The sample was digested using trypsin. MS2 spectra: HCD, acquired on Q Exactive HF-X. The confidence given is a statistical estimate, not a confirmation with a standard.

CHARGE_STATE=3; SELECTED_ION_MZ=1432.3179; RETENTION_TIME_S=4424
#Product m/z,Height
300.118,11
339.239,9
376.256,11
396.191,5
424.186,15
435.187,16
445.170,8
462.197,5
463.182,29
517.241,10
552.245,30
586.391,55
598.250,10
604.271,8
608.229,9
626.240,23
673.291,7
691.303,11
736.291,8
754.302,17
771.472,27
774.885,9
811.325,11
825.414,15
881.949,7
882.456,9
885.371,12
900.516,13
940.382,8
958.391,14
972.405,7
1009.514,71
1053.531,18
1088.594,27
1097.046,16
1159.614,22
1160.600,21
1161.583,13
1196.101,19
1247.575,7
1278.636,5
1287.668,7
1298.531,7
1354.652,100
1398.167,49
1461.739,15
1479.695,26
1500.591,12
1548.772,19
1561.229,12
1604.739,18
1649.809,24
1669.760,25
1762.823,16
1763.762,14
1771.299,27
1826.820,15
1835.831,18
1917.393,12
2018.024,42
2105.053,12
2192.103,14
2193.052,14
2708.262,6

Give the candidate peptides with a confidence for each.
DSPYYQGFESYYSPGYAQSSPGTLTSSSQAGMEGQPLKTK, confident, 99%

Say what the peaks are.
300.118 b3, 339.239 internal PLK, 376.256 y3, 424.186 internal PYY, 435.187 a4, 445.170 b4-H2O, 462.197 internal QGFE, 463.182 b4, 517.241 internal PGYAQ, 552.245 internal PYYQ, 586.391 y5, 598.250 a5, 604.271 internal PGYAQS, 608.229 b5-H2O, 626.240 b5, 736.291 b6-H2O, 754.302 b6, 771.472 y7, 774.885 y15(2+), 811.325 b7, 825.414 y16(2+), 881.949 y17(2+), 882.456 y17(2+) isotope, 900.516 y8, 940.382 b8-H2O, 958.391 b8, 1009.514 y20(2+), 1088.594 y10, 1159.614 y11, 1196.101 y24(2+), 1287.668 y12, 1354.652 y27(2+), 1398.167 y28(2+), 1461.739 y14, 1479.695 y29(2+), 1500.591 b12, 1548.772 y15, 1561.229 y30(2+), 1604.739 y31(2+), 1649.809 y16, 1762.823 y34-NH3(2+), 1771.299 y34(2+), 1826.820 y35-NH3(2+), 2018.024 y20, 2105.053 y21, 2192.103 y22

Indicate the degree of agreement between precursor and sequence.
The calculated value is m/z 1432.3181, and the resulting error is -0.1 ppm.